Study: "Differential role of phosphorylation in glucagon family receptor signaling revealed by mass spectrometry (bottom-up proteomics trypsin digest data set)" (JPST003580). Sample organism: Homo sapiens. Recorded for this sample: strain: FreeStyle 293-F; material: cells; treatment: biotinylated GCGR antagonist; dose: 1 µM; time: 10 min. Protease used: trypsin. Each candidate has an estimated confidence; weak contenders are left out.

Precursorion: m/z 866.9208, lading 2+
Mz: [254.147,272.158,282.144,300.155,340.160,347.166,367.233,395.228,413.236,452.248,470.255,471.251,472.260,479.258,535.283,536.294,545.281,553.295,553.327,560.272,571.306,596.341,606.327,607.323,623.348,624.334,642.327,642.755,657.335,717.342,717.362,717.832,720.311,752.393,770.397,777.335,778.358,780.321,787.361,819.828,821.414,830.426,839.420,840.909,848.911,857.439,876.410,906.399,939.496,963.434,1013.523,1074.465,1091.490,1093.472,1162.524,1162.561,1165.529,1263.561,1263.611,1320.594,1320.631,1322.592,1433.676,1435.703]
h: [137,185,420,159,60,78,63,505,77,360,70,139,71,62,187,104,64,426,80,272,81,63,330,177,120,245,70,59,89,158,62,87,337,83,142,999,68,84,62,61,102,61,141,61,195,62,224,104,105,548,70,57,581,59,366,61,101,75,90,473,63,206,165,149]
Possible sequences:
1. (cam)-EILGTAQSVGC(cam)NVDGR (less likely, 35%)
2. E(cam)ILGTAQSVGC(cam)NVDGR (less likely, 25%)
3. something unlisted (about even, 40%)
Fragment assignments, assuming the first: 272.158 a2, 282.144 b2-H2O, 300.155 b2, 347.166 y3, 395.228 b3-H2O, 413.236 b3, 452.248 b4-H2O, 470.255 b4, 553.295 b5-H2O, 560.272 y5, 571.306 b5, 624.334 b6-H2O, 717.342 y14^2, 720.311 y6, 752.393 b7-H2O, 770.397 b7, 777.335 y7, 839.420 b8-H2O, 857.439 b8, 876.410 y8, 939.496 b9-NH3, 963.434 y9, 1013.523 b10, 1074.465 y10-NH3, 1091.490 y10, 1162.524 y11, 1263.561 y12, 1320.594 y13, 1433.676 y14